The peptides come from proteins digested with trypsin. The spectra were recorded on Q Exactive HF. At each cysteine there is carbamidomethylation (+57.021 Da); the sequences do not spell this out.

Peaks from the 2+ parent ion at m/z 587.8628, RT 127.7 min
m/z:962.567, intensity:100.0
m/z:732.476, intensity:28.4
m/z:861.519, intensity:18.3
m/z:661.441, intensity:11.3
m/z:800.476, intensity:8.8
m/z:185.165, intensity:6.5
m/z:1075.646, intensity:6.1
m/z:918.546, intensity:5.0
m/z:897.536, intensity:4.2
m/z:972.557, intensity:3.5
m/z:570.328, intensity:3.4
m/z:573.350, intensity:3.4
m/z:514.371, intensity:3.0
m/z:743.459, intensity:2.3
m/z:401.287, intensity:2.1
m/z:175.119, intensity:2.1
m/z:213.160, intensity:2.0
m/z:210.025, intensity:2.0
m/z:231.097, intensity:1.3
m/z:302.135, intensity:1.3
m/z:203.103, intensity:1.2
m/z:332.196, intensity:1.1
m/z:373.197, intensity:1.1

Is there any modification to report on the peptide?
The answer is no.

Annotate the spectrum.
[(175.119, "y1"), (401.287, "y3"), (514.371, "y4"), (661.441, "y5"), (732.476, "y6"), (861.519, "y7"), (962.567, "y8"), (1075.646, "y9"), (213.160, "b2"), (185.165, "a2"), (203.103, "internal TE-CO"), (231.097, "internal TE"), (302.135, "internal TEA"), (332.196, "internal AFL")]

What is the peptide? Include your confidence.
#1 VITEAFLLLR: 0.99